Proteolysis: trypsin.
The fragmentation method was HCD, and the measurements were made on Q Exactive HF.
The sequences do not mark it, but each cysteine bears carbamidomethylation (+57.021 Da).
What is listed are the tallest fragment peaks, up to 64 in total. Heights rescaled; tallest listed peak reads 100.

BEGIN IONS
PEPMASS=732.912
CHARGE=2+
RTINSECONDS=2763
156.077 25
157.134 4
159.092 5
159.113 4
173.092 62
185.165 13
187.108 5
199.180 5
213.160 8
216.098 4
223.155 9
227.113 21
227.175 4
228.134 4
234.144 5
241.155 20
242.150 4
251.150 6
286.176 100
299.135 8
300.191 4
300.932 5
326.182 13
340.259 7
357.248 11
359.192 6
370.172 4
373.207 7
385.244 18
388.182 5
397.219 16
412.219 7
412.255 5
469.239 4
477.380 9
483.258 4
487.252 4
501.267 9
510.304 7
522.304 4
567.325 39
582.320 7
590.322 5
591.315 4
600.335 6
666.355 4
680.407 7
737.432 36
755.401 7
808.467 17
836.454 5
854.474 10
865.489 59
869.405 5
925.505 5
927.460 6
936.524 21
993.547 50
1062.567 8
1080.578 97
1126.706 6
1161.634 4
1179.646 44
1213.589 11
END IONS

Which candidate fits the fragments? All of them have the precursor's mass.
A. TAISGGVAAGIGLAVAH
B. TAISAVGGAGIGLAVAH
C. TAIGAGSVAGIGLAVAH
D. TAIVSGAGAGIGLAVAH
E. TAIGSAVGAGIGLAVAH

(D)
The b and y ions that match come to 15 for A, 16 for B, 13 for C, 19 for D and 16 for E.

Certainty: 99%
Identified fragments:
  156.077 y1+
  227.113 y2+
  326.182 y3+
  397.219 y4+
  510.304 y5+
  567.325 y6+
  680.407 y7+
  737.432 y8+
  808.467 y9+
  865.489 y10+
  936.524 y11+
  993.547 y12+
  1080.578 y13+
  1179.646 y14+
  590.322 y14++
  173.092 b2+
  286.176 b3+
  385.244 b4+
  600.335 b7+
  1062.567 y13-H2O+
  1161.634 y14-H2O+
  582.320 b7-H2O+
  357.248 a4+
  159.113 internal VS-CO
  185.165 internal IV-CO
  187.108 internal VS
  213.160 internal IV
  216.098 internal SGA
  228.134 internal GIG
  242.150 internal AGI
  300.191 internal IVS